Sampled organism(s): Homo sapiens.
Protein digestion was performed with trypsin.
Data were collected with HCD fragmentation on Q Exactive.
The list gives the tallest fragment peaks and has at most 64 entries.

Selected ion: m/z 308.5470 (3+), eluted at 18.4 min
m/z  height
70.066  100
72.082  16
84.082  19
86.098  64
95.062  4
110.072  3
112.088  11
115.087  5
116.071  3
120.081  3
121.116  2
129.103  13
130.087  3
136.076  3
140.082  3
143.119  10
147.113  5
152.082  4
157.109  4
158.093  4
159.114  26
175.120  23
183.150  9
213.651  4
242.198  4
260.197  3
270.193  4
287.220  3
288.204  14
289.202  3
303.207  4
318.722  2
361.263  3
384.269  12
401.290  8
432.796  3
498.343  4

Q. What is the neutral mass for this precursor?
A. 922.619 Da [(m/z − 1.00728) × 3].

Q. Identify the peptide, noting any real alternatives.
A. {"RLRPLLR": 0.99}

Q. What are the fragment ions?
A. [(70.07, "immonium P"), (86.10, "immonium L/I"), (175.12, "y1"), (288.20, "y2"), (384.27, "y6²⁺"), (112.09, "immonium R-NH3"), (401.29, "y3"), (270.19, "b2"), (158.09, "y1-NH3"), (213.65, "b3²⁺"), (498.34, "y4"), (157.11, "y1-H2O"), (242.20, "a2"), (318.72, "b5²⁺")]

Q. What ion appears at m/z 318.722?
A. m/z 318.722 corresponds to b5²⁺, i.e. the first 5 residues (RLRPL), charge 2+.

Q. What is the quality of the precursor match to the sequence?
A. That is an error of +0.3 ppm, since the calculated m/z is 308.5469.

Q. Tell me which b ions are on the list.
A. b2, b3 and b5.

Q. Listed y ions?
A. y1, y2, y3, y4 and y6.